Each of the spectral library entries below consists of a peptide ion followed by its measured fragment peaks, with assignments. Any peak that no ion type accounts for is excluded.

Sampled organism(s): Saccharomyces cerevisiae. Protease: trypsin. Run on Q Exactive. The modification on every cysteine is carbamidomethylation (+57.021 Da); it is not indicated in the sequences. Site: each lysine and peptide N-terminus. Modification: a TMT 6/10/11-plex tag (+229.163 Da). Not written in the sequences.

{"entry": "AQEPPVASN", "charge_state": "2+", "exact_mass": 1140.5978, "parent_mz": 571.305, "peaks": {"133.061": [0.383, "y1"], "159.077": [0.032, "AS internal"], "202.083": [0.044, "y2-H2O"], "203.067": [0.171, "y2-NH3"], "220.093": [0.171, "y2"], "227.103": [0.027, "EP internal"], "230.171": [0.277, "intact tag"], "273.120": [0.044, "y3-H2O"], "273.213": [0.036, "a1"], "294.182": [0.049, "PPV internal"], "301.208": [0.116, "b1"], "365.219": [0.042, "PPVA internal"], "401.271": [0.042, "a2"], "429.267": [0.259, "b2"], "530.314": [0.197, "a3"], "558.309": [1.000, "b3"], "655.362": [0.289, "b4"], "724.421": [0.028, "a5"], "752.414": [0.030, "b5"], "823.489": [0.107, "a6"], "851.484": [0.084, "b6"], "922.521": [0.027, "b7"]}}
Match probability: 99%

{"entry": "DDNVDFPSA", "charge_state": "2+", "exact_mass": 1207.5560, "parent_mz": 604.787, "peaks": {"120.081": [0.518, "immonium F"], "157.098": [0.180, "PS-CO internal"], "167.082": [0.052, "PS-H2O internal"], "177.087": [0.089, "y2"], "185.093": [0.268, "PS internal"], "230.171": [0.751, "intact tag"], "274.141": [0.332, "y3"], "345.198": [0.109, "b1"], "460.225": [0.208, "b2"], "546.274": [0.047, "a3"], "574.269": [0.360, "b3"], "645.341": [0.143, "a4"], "673.338": [0.137, "b4"], "788.364": [1.000, "b5"], "907.438": [0.100, "a6"], "935.434": [0.074, "b6"]}}
Match probability: 99%

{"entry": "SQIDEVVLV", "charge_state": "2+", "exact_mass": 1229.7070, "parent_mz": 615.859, "peaks": {"213.160": [0.033, "y2-H2O"], "230.171": [0.332, "intact tag"], "231.171": [0.114, "y2"], "245.077": [0.074, "DE internal"], "317.203": [0.038, "b1"], "445.262": [0.145, "b2"], "530.351": [0.041, "a3"], "558.346": [0.135, "b3"], "673.373": [0.397, "b4"], "774.421": [0.168, "a5"], "802.416": [1.000, "b5"], "873.490": [0.131, "a6"], "901.484": [0.397, "b6"], "1000.553": [0.068, "b7"]}}
Match probability: 99%

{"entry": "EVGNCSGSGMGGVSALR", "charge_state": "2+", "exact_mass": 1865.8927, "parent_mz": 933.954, "peaks": {"158.093": [0.106, "y1-NH3"], "175.119": [0.616, "y1"], "230.171": [0.727, "intact tag"], "271.178": [0.153, "y2-NH3"], "331.219": [0.463, "a1"], "359.214": [1.000, "b1"], "359.241": [0.078, "y3"], "430.287": [0.151, "a2"], "446.274": [0.079, "y4"], "458.283": [0.199, "b2"], "515.304": [0.136, "b3"], "601.352": [0.076, "a4"], "629.347": [0.168, "b4"], "659.385": [0.137, "y7"], "761.383": [0.155, "a5"], "789.380": [0.207, "b5"], "847.449": [0.148, "y9"], "876.407": [0.086, "b6"], "924.946": [0.192, "prec-H2O^2"], "991.503": [0.179, "y11"], "1020.464": [0.112, "b8"], "1077.488": [0.257, "b9"], "1078.532": [0.250, "y12"], "1208.526": [0.102, "b10"], "1238.562": [0.163, "y13"], "1265.547": [0.071, "b11"], "1322.570": [0.168, "b12"], "1352.611": [0.194, "y14"], "1409.633": [0.390, "y15"]}}
Match probability: 99%